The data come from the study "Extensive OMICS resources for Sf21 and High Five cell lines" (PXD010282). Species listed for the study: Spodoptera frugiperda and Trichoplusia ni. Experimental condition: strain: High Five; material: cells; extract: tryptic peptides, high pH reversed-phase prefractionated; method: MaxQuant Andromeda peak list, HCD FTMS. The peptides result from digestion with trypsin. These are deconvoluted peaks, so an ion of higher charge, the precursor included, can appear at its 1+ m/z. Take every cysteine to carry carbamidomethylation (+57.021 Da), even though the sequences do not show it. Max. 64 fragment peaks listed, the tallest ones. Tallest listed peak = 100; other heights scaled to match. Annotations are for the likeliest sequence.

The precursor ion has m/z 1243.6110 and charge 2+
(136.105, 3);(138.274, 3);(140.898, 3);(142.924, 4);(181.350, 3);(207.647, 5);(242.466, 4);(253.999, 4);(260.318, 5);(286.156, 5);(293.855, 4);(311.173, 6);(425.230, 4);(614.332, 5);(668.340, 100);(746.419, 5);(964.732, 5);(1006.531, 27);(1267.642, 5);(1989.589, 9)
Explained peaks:
- 668.340: y6
- 1006.531: y9 +PQI
- 1267.642: y11 +FN
- 614.332: b6
- 311.173: b4-H2O
- 286.156: internal VW
Interpretation: AGTVWVNDYNVFNPQIPFGGYK (60%); alternatively another sequence or form (40%)